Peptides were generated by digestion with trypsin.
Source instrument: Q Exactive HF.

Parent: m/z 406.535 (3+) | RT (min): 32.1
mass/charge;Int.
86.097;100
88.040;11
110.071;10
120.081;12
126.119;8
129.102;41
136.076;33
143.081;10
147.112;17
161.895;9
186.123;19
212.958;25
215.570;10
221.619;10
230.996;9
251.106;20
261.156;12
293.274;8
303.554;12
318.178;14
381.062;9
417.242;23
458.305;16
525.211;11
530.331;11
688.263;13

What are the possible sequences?
SHGQDYLVGNK
Estimated confidence: almost certain
Competing matches: none in contention

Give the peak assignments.
86.10 (immonium L/I) | 88.04 (immonium D) | 110.07 (immonium H) | 129.10 (y1-18) | 136.08 (immonium Y) | 147.11 (y1) | 261.16 (y2) | 318.18 (y3) | 417.24 (y4) | 525.21 (b5) | 530.33 (y5) | 688.26 (b6)

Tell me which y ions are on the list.
y1, y2, y3, y4 and y5.

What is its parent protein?
Glutathione S-transferase A1 (GSTA1, Q28035), residues 142 to 152.

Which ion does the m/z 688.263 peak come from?
The ion b6 accounts for m/z 688.263: the first 6 residues (SHGQDY), charge 1+.

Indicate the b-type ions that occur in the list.
b5 and b6.